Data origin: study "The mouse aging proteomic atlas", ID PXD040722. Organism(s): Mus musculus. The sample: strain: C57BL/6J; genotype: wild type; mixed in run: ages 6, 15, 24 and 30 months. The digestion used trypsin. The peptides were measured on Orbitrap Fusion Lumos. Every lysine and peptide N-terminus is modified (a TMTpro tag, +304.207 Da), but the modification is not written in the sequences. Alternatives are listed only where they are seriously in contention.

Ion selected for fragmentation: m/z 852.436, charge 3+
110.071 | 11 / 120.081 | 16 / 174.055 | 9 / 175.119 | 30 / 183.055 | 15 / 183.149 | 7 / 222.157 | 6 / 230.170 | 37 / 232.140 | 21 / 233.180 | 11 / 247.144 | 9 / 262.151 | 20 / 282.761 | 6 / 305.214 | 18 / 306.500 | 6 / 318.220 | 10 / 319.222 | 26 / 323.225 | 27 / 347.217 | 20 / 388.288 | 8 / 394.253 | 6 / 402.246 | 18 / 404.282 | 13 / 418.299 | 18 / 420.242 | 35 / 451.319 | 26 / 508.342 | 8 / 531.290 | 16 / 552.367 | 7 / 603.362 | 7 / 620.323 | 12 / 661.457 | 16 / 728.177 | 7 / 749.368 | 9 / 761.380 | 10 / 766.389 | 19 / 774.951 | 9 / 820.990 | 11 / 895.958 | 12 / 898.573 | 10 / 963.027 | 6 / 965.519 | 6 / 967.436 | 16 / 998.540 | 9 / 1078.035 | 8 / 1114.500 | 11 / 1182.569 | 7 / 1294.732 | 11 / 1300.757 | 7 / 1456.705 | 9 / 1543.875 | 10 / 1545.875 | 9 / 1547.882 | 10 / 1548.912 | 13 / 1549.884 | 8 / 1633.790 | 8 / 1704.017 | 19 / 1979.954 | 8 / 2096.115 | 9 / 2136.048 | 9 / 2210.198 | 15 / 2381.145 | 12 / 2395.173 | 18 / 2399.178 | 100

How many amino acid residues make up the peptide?
15 residues.

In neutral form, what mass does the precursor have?
It is 2554.286 Da, since (m/z − 1.00728) × 3 gives that value.

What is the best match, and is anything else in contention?
DAEEW[Dioxidation]FFTKTEELNR - fairly confident

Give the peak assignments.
{"175.119": "y1", "402.246": "y3", "531.290": "y4", "761.380": "y6", "1294.732": "y8", "2136.048": "y14", "420.242": "b1", "620.323": "b3", "749.368": "b4", "967.436": "b5", "1114.500": "b6", "120.081": "imm. F", "305.214": "cleaved tag"}

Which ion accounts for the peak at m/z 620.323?
The signal at m/z 620.323 is annotated b3: the first 3 residues (DAE), charge 1+.

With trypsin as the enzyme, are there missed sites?
1 skipped, after K9.

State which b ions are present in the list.
b1, b3, b4, b5 and b6.

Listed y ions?
y1, y3, y4, y6, y8 and y14.